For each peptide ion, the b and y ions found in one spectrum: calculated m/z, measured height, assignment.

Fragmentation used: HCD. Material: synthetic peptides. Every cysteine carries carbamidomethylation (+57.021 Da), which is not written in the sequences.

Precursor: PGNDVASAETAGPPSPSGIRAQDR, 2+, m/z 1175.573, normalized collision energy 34
175.1190|1.000 "y1"
269.1244|0.177 "b3"
384.1514|0.353 "b4"
483.2198|0.118 "b5"
489.2416|0.118 "y4"
554.2569|0.118 "b6"
641.2889|0.059 "b7"
755.3920|0.118 "y15²⁺"
841.3687|0.118 "b9"
855.4319|0.059 "y17²⁺"
934.4665|0.059 "y19²⁺"
984.0007|0.824 "y20²⁺"

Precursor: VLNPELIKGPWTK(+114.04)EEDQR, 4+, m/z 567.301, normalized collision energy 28
175.1190|0.080 "y1"
213.1598|0.270 "b2"
303.1775|0.230 "y2"
327.2027|0.070 "b3"
418.2045|0.040 "y3"
459.7174|0.050 "y6²⁺"
510.2412|0.060 "y7²⁺"
547.2471|0.050 "y4"
647.3339|1.000 "y15³⁺"
655.3423|0.080 "b16³⁺"
676.2897|0.140 "y5"
680.3180|0.240 "y10²⁺"
685.3482|0.330 "y16³⁺"
723.0429|0.060 "y17³⁺"
744.3655|0.140 "y11²⁺"
800.9075|0.190 "y12²⁺"
857.4496|0.250 "y13²⁺"
918.4276|0.050 "y6"
921.9709|0.100 "y14²⁺"
970.4973|0.250 "y15²⁺"
1019.4752|0.040 "y7"
1359.6288|0.030 "y10"

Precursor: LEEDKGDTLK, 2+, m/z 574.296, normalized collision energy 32
147.1128|0.630 "y1"
243.1339|0.860 "b2"
260.1969|0.110 "y2"
331.1976|0.030 "y6²⁺"
361.2445|0.330 "y3"
372.1765|0.080 "b3"
388.7111|0.090 "y7²⁺"
394.1771|0.020 "b7²⁺"
453.2324|0.280 "y8²⁺"
476.2715|0.040 "y4"
487.2035|0.080 "b4"
517.7537|0.710 "y9²⁺"
533.2930|0.400 "y5"
615.2985|0.040 "b5"
661.3879|0.360 "y6"
672.3199|0.030 "b6"
776.4149|0.440 "y7"
787.3469|0.240 "b7"
888.3945|0.200 "b8"
905.4575|1.000 "y8"
1001.4786|0.120 "b9"
1034.5000|0.330 "y9"

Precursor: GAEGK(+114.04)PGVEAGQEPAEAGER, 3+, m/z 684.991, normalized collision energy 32
129.0659|0.090 "b2"
175.1190|0.040 "y1"
258.1085|0.060 "b3"
315.1299|0.040 "b4"
361.1830|0.060 "y3"
365.1799|0.250 "y7²⁺"
432.2201|0.130 "y4"
470.2302|0.010 "b9²⁺"
505.7487|0.010 "b10²⁺"
557.2678|0.220 "b5"
561.2627|0.100 "y5"
622.2811|0.010 "y12²⁺"
632.2998|0.120 "y6"
654.3206|0.010 "b6"
662.8101|0.010 "b13²⁺"
711.3420|0.030 "b7"
729.3526|1.000 "y7"
748.8524|0.190 "y15²⁺"
810.4105|0.070 "b8"
858.3952|0.200 "y8"
939.4531|0.060 "b9"
986.4537|0.060 "y9"
1010.4902|0.050 "b10"
1043.4752|0.110 "y10"
1067.5116|0.060 "b11"
1114.5123|0.070 "y11"
1195.5702|0.030 "b12"
1243.5549|0.040 "y12"
1324.6128|0.030 "b13"
1496.6976|0.020 "y15"

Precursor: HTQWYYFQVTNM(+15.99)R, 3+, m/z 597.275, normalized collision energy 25
175.1190|0.030 "y1"
239.1139|0.030 "b2"
269.1261|0.060 "y4²⁺"
277.1295|0.030 "b4²⁺"
318.6603|0.070 "y5²⁺"
322.1544|0.040 "y2"
358.6612|0.180 "b5²⁺"
367.1725|0.030 "b3"
382.6896|0.060 "y6²⁺"
436.1973|0.180 "y3"
440.1928|0.190 "b6²⁺"
456.2238|0.130 "y7²⁺"
513.7271|0.130 "b7²⁺"
537.2449|0.900 "y4"
537.7555|0.030 "y8²⁺"
553.2518|0.200 "b4"
577.7563|0.030 "b8²⁺"
619.2872|0.020 "y9²⁺"
627.2905|0.050 "b9²⁺"
636.3134|0.790 "y5"
677.8144|0.030 "b10²⁺"
716.3151|0.680 "b5"
764.3719|0.530 "y6"
879.3784|1.000 "b6"
911.4404|0.230 "y7"
1026.4468|0.270 "b7"
1074.5037|0.050 "y8"
1154.5054|0.260 "b8"

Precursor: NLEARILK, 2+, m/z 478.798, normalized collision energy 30
147.1128|0.180 "y1"
228.1343|0.210 "b2"
260.1969|0.050 "y2"
292.6612|0.020 "b5²⁺"
300.7132|0.020 "y5²⁺"
349.2032|0.020 "b6²⁺"
357.1768|0.050 "b3"
365.2345|0.050 "y6²⁺"
421.7766|0.240 "y7²⁺"
529.3820|0.040 "y4"
584.3151|0.060 "b5"
600.4191|0.300 "y5"
697.3992|0.130 "b6"
729.4617|1.000 "y6"
810.4832|0.200 "b7"
842.5458|0.060 "y7"

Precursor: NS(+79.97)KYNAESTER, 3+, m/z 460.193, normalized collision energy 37
175.1190|0.430 "y1"
203.1082|0.020 "y3²⁺"
246.6243|0.010 "y4²⁺"
282.0486|0.010 "b2"
304.1616|0.160 "y2"
405.2092|0.240 "y3"
492.2412|1.000 "y4"
621.2839|0.310 "y5"
692.3210|0.120 "y6"
806.3639|0.120 "y7"
969.4272|0.050 "y8"